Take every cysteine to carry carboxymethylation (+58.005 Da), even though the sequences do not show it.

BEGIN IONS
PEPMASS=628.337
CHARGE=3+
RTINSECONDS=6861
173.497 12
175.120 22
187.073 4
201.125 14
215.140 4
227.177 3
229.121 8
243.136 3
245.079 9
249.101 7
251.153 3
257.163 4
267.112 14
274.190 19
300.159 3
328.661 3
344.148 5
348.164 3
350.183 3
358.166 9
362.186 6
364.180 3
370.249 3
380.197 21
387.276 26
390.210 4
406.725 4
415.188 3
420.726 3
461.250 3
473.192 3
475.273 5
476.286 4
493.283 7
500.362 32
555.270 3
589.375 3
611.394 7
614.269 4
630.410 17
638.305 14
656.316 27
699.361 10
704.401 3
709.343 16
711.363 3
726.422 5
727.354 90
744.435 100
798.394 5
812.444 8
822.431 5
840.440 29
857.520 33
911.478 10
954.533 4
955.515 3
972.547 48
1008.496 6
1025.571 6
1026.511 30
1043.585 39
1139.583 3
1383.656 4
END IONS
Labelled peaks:
| m/z | ion |
|---|---|
| 175.12 | y1+ |
| 274.19 | y2+ |
| 387.28 | y3+ |
| 500.36 | y4+ |
| 744.44 | y6+ |
| 857.52 | y7+ |
| 972.55 | y8+ |
| 1043.59 | y9+ |
| 267.11 | b2+ |
| 380.20 | b3+ |
| 493.28 | b4+ |
| 656.32 | b5+ |
| 328.66 | b5++ |
| 727.35 | b6+ |
| 364.18 | b6++ |
| 840.44 | b7+ |
| 420.73 | b7++ |
| 911.48 | b8+ |
| 1026.51 | b9+ |
| 1139.58 | b10+ |
| 1383.66 | b12+ |
| 257.16 | y2-NH3+ |
| 370.25 | y3-NH3+ |
| 611.39 | y5-H2O+ |
| 726.42 | y6-H2O+ |
| 954.53 | y8-H2O+ |
| 955.52 | y8-NH3+ |
| 1025.57 | y9-H2O+ |
| 249.10 | b2-H2O+ |
| 362.19 | b3-H2O+ |
| 475.27 | b4-H2O+ |
| 638.31 | b5-H2O+ |
| 709.34 | b6-H2O+ |
| 822.43 | b7-H2O+ |
| 1008.50 | b9-H2O+ |
| 699.36 | a6+ |
| 812.44 | a7+ |
| 187.07 | internal-AD |
| 201.13 | internal-DL-CO |
| 215.14 | internal-EL-CO |
| 227.18 | internal-LL |
| 229.12 | internal-DL |
| 243.14 | internal-EL |
| 245.08 | internal-DE |
| 251.15 | internal-HL |
| 300.16 | internal-LAD |
| 344.15 | internal-DLD |
| 348.16 | internal-LM[Dioxidation]A |
| 358.17 | internal-LDE |
| 390.21 | internal-LLM[Dioxidation] |
| 415.19 | internal-ADLD |
| 461.25 | internal-LLM[Dioxidation]A |
| 473.19 | internal-DLDE |
Candidate: EHLLM[Dioxidation]ALADLDELLVR
Confidence: probable, 90%
Formula: C82H139N21O27S | Intensity explained: 93% | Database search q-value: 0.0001 | Observed mass: 1881.989 Da | Stretches of unproven order: E1-H2, D11-E12

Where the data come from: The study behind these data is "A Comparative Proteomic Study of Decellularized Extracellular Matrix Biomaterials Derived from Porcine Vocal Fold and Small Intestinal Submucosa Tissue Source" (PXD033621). Species sampled: Sus scrofa. Experimental condition: material: small intestinal submucosa; treatment: decellularized (commercial). The protein sample was treated with trypsin for digestion. Instrument | Orbitrap Fusion.